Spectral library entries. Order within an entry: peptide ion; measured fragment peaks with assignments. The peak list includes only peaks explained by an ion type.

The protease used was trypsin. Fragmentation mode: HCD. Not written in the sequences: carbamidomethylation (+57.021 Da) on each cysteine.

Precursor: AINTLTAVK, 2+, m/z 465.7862
147.113 16 y1
157.133 100 a2
185.128 21 b2
197.128 9 internal TL-H2O
215.139 11 internal TL
216.098 11 internal NT
246.179 10 y2
317.218 9 y3
418.265 24 y4
531.351 10 y5
632.393 12 y6
728.429 14 y7-H2O
746.438 65 y7
Estimated probability: 99%

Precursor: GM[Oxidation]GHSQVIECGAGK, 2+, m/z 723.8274
147.112 15 y1
204.134 19 y2
332.191 23 y4
335.144 18 b4-CH4SO
492.223 61 y5
621.263 21 y6
691.828 100 parent-CH4SO++
713.315 17 b7
734.360 28 y7
833.411 19 y8
1048.512 27 y10
1049.511 34 y10 isotope
Estimated probability: 99%

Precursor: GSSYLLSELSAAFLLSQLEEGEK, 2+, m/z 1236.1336
277.155 12 internal YL
333.176 25 y3
377.144 18 b4-H2O
395.157 13 b4
444.214 14 y4-H2O
462.221 36 y4
480.246 19 a5
490.228 13 b5-H2O
508.241 29 b5
591.260 38 y5
593.329 12 a6
621.324 13 b6
690.354 13 b7-H2O
704.345 43 y6
832.408 26 y7
919.437 100 y8
1019.517 13 b10-H2O
1032.522 61 y9
1145.601 43 y10
1292.679 70 y11
1363.711 69 y12
1434.749 48 y13
1435.753 50 y13 isotope
1521.783 75 y14
1522.782 81 y14 isotope
1634.859 41 y15
1763.920 21 y16
1850.932 53 y17
1851.939 69 y17 isotope
Estimated probability: 99%

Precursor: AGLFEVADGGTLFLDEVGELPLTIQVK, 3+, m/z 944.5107
147.113 6 y1
187.071 7 internal AD
201.123 5 internal EV-CO
215.138 6 internal TL
229.118 6 internal EV
233.165 8 internal LF-CO
242.150 9 b3
245.077 10 internal DE
261.160 7 internal LF
294.183 9 internal PLT-H2O
312.192 9 internal PLT
343.196 5 internal TIQ
357.213 5 y3-NH3
358.161 6 internal LDE
374.240 20 y3
376.187 7 internal FEV
399.758 6 y7++
487.325 16 y4
518.257 9 b5
553.334 15 internal PLTIQ
588.373 21 y5
617.329 16 b6
652.402 6 internal PLTIQV
688.362 6 b7
798.509 100 y7
803.396 9 b8
911.596 21 y8
1000.484 22 b11-H2O
1018.496 9 b11
1063.567 6 y20-H2O++
1097.655 64 y10
1113.558 18 b12-H2O
1131.572 8 b12
1196.729 7 y11
1278.634 8 b13
Estimated probability: 99%

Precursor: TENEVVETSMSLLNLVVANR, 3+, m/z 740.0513
175.119 8 y1
201.124 14 internal SL
203.103 17 a2
228.134 14 internal LN
229.118 7 internal EV
231.097 26 b2
244.093 26 internal EN
272.137 5 y2-NH3
289.162 8 y2
360.197 35 y3
459.267 78 y4
474.181 27 b4
555.243 8 b5-H2O
556.228 15 b5-NH3
558.336 82 y5
573.253 26 b5
671.419 39 y6
672.318 14 b6
764.904 4 y14-H2O++
783.355 6 b7-H2O
785.463 100 y7
801.363 13 b7
881.525 8 y8-NH3
898.547 49 y8
971.433 6 b9-H2O
1011.639 13 y9
1098.667 22 y10
Estimated probability: 99%

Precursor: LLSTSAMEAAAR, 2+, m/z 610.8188
161.092 2 internal ST-CO
171.076 5 internal ST-H2O
175.119 8 y1
189.087 2 internal ST
199.180 56 a2
201.123 2 internal LS
227.175 23 b2
246.156 1 y2
296.197 4 b3-H2O
314.207 5 b3
317.193 2 y3
332.127 2 internal AME
388.230 15 y4
445.216 1 y9-H2O++
499.260 2 y5-H2O
517.273 13 y5
648.312 26 y6
719.348 22 y7
806.382 35 y8
907.426 21 y9
976.446 5 y10-H2O
994.459 100 y10
1107.547 7 y11
Estimated probability: 99%